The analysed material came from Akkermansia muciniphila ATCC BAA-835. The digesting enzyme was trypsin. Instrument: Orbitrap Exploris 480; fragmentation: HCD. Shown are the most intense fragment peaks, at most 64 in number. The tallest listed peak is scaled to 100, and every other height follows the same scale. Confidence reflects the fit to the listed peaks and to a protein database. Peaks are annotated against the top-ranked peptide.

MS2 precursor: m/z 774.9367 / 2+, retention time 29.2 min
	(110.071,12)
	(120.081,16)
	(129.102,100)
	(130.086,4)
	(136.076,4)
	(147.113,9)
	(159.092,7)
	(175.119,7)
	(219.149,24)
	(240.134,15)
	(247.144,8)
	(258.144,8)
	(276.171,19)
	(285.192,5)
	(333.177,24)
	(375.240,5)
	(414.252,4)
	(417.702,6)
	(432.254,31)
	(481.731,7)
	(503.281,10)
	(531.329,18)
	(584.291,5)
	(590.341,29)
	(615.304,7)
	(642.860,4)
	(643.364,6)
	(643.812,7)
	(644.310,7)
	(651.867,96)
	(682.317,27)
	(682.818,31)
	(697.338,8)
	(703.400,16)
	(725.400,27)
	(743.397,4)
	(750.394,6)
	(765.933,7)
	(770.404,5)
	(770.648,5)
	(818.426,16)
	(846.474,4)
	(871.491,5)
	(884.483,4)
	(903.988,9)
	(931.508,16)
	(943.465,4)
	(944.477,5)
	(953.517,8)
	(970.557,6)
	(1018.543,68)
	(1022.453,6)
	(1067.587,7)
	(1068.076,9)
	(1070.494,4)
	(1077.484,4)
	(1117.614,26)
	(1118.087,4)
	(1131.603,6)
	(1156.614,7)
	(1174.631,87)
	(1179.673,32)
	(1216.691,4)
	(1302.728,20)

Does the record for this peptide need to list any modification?
No modification to report.

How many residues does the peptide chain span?
Residues: 15.

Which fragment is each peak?
| m/z | ion |
|---|---|
| 129.10 | y1-H2O |
| 651.87 | y13^2 |
| 1174.63 | y12 |
| 1018.54 | y10 |
| 725.40 | y14^2 |
| 1117.61 | b11 |
| 219.15 | a2 |
| 333.18 | y3 |
| 1302.73 | y13 |
| 276.17 | FK internal |
| 531.33 | b5 |
| 931.51 | y9 |
| 703.40 | y7 |
| 818.43 | y8 |
| 120.08 | imm(F) |
| 503.28 | y5 |
| 147.11 | y1 |
| 247.14 | b2 |
| 258.14 | y2-H2O |
| 1156.61 | y12-H2O |
| 765.93 | p-H2O^2 |
| 375.24 | b3 |
| 285.19 | KGV internal |
| 414.25 | b4-H2O |
| 642.86 | y13-H2O^2 |
| 846.47 | b8 |
| 1216.69 | b12 |
| 130.09 | y1-NH3 |

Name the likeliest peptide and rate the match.
VFKGVSLDSLAVGEK (confidence 0.99)

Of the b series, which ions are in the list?
b2, b3, b5, b8, b11 and b12.

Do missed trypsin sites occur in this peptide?
Missed after K3; count 1.

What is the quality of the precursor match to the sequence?
Since the calculated m/z is 774.9352, the error works out to +1.9 ppm.